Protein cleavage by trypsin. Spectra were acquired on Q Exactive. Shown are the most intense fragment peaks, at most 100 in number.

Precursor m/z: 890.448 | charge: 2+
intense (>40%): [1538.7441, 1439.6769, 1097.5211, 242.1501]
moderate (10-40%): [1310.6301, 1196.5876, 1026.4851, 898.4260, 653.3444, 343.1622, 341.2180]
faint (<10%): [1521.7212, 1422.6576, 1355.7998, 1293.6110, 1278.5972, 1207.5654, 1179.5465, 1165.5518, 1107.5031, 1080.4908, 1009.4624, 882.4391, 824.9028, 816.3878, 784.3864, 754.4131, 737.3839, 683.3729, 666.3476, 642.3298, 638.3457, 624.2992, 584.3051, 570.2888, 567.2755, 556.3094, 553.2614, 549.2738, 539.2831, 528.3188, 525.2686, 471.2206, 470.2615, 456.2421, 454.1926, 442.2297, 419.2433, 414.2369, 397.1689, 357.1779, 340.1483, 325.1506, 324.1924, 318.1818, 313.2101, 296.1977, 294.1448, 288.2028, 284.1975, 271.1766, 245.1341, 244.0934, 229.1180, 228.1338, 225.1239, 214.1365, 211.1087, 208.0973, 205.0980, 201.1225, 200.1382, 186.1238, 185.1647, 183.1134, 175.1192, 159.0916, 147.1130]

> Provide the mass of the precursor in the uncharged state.
1778.881 Da, from (m/z − 1.00728) × 2.

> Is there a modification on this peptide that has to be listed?
No modifications to list.

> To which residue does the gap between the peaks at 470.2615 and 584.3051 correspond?
Gap of 114.0436 observed, consistent with residue mass 114.0429 for asparagine (N).

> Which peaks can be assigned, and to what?
- 175.12: y1 +R
- 288.20: y2 +I
- 419.24: y3 +M
- 653.34: y5 +SF
- 784.39: y6 +M
- 898.43: y7 +N
- 1026.49: y8 +Q
- 1097.52: y9 +A
- 1196.59: y10 +V
- 1310.63: y11 +N
- 1439.68: y12 +E
- 1538.74: y13 +V
- 242.15: b2 +IQ
- 341.22: b3 +V
- 470.26: b4 +E
- 584.31: b5 +N
- 683.37: b6 +V
- 754.41: b7 +A
- 271.18: y2-NH3
- 1009.46: y8-NH3
- 1080.49: y9-NH3
- 1293.61: y11-NH3
- 1422.66: y12-NH3
- 1521.72: y13-NH3
- 824.90: y14-H2O²⁺
- 225.12: b2-NH3
- 324.19: b3-NH3
- 567.28: b5-NH3
- 666.35: b6-NH3
- 737.38: b7-NH3
- 556.31: a5
- 200.14: int. QV-CO
- 201.12: int. VE-CO
- 211.11: int. VE-H2O
- 228.13: int. QV
- 229.12: int. VE
- 244.09: int. EN
- 245.13: int. MI
- 325.15: int. VEN-H2O
- 343.16: int. VEN
- 357.18: int. QVE
- 442.23: int. VENV
- 471.22: int. QVEN

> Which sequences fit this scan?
{"IQVENVAQNMSFMIR": "near certain, 99%"}

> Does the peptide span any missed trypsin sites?
No site was missed.

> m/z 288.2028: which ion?
m/z 288.2028: y2, the last 2 residues (IR), charge 1+.

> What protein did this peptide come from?
Homeobox-leucine zipper protein HDG6 (HDG6, Q9FVI6), residues 486 to 500; the same sequence is also encoded elsewhere (other genes: 4).

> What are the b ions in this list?
b2, b3, b4, b5, b6 and b7.